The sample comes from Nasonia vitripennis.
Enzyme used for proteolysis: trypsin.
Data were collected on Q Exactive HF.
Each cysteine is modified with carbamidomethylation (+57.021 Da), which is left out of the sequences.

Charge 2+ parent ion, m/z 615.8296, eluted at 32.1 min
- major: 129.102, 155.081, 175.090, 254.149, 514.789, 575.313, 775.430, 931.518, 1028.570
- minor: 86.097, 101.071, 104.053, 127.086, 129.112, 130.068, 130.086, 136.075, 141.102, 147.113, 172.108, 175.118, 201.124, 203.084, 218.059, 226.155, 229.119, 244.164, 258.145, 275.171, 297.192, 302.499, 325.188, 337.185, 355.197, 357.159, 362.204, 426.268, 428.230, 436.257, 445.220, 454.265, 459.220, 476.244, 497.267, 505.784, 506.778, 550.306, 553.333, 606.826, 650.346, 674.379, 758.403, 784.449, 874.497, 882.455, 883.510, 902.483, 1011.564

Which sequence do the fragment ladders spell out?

At charge 2+, a precursor m/z of 615.8296 gives a neutral mass of 1229.645 Da.

We read the y series from the C-terminus, starting from water plus a proton (19.018):
y1 147.113: +128.095 = K
y2 275.171: +128.058 = Q
y3 362.204: +87.033 = S
y4 476.244: +114.040 = N
y5 575.313: +99.069 = V
y6 674.379: +99.066 = V
y7 775.430: +101.051 = T
y8 874.497: +99.067 = V
y9 931.518: +57.021 = G
y10 1028.570: +97.052 = P
From the final y ion to the full peptide (MH+): 202.08 = a gap consistent with A + M, or T + T

Beginning at a proton (1.007), read the b ions from the N-terminus:
b2 203.084: +202.077 = a gap consistent with A + M, or D + S, or T + T
b4 357.159: +154.075 = a gap consistent with G + P

From these steps alone: <202.077>PGVTVVNSQK.

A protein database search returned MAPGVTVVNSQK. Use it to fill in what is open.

The gap of 202.077 is MA, calculated 202.078.
Whole peptide: calculated 1229.644 Da, measured 1229.645.

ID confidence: secure, 99%
What each peak is: 101.071 imm. Q; 104.053 imm. M; 127.086 int PG-CO; 129.102 y1-H2O; 130.086 y1-NH3; 147.113 y1; 155.081 int PG; 175.090 a2; 201.124 int VT; 203.084 b2; 254.149 int PGV; 258.145 y2-NH3; 275.171 y2; 325.188 int APGV; 355.197 int PGVT; 357.159 b4; 362.204 y3; 454.265 int PGVTV; 459.220 y4-NH3; 476.244 y4; 505.784 y10-H2O(2+); 514.789 y10(2+); 550.306 y11(2+); 553.333 int PGVTVV; 575.313 y5; 606.826 prec-H2O(2+); 674.379 y6; 758.403 y7-NH3; 775.430 y7; 874.497 y8; 931.518 y9; 1028.570 y10